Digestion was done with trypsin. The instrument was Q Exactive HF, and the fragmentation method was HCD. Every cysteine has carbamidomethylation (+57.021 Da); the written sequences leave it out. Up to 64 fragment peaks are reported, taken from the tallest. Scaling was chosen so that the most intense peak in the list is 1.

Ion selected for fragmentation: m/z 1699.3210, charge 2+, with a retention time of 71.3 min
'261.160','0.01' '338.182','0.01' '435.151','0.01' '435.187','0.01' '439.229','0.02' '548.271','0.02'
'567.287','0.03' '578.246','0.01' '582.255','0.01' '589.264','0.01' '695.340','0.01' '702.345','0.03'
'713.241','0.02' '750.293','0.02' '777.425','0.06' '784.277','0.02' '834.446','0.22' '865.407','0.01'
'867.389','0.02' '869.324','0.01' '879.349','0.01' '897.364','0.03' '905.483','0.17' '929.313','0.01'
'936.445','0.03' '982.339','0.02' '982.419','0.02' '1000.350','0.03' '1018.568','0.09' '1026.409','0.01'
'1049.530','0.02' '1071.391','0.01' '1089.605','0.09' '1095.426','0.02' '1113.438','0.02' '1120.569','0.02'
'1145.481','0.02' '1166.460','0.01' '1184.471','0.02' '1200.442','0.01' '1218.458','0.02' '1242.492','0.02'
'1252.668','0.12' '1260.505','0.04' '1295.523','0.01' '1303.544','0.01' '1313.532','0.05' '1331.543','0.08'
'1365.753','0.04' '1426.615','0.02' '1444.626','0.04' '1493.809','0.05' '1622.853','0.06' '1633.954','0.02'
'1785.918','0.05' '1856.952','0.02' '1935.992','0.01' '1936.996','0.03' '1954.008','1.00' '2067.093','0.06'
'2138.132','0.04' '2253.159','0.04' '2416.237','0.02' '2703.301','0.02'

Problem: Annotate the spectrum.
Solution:
338.182	y2
439.229	y3
567.287	y4
777.425	y6
834.446	y7
905.483	y8
1018.568	y9
1089.605	y10
1252.668	y11
1365.753	y12
1493.809	y13
1622.853	y14
1785.918	y15
1856.952	y16
1954.008	y17
2067.093	y18
2138.132	y19
2253.159	y20
2416.237	y21
2703.301	y24
261.160	b2
548.271	b5
695.340	b6
867.389	b8
982.419	b9
1145.481	b10
1260.505	b11
1331.543	b12
1444.626	b13
1935.992	y17-H2O
1936.996	y17-NH3
1242.492	b11-H2O
1313.532	b12-H2O
1426.615	b13-H2O
1303.544	a12
435.151	internal-FGDD
435.187	internal-FASE
589.264	internal-PAYEQ
702.345	internal-PAYEQI

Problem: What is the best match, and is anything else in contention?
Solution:
1) IFASEFGDDYDAIPAYEQIYALAGPIQTYR (very high)